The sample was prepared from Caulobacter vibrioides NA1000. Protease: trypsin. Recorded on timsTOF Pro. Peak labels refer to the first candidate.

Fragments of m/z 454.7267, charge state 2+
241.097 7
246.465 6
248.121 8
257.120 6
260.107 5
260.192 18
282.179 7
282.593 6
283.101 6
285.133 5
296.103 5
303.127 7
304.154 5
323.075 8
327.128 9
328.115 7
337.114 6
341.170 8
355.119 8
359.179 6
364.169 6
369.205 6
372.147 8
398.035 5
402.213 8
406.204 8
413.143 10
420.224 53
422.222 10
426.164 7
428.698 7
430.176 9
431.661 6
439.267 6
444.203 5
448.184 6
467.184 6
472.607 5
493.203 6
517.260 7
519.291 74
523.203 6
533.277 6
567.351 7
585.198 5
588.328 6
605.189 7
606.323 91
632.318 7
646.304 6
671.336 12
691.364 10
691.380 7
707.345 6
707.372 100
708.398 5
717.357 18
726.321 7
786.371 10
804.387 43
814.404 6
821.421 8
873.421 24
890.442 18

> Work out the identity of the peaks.
260.192 is y2, 420.224 is y3, 519.291 is y4, 606.323 is y5, 707.372 is y6, 821.421 is y7, 303.127 is b3, 402.213 is y3-H2O, 804.387 is y7-NH3, 372.147 is b4-H2O, 448.184 is internal TSVC(cam)

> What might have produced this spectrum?
SNTSVC(cam)LK [firm]

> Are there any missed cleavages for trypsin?
No missed sites.

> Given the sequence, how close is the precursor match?
From the calculated m/z, 454.7289, an error of -4.9 ppm follows.

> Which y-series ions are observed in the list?
y2, y3, y4, y5, y6 and y7.

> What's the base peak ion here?
m/z: 707.372 | Ion: y6 | Description: the last 6 residues (TSVCLK), charge 1+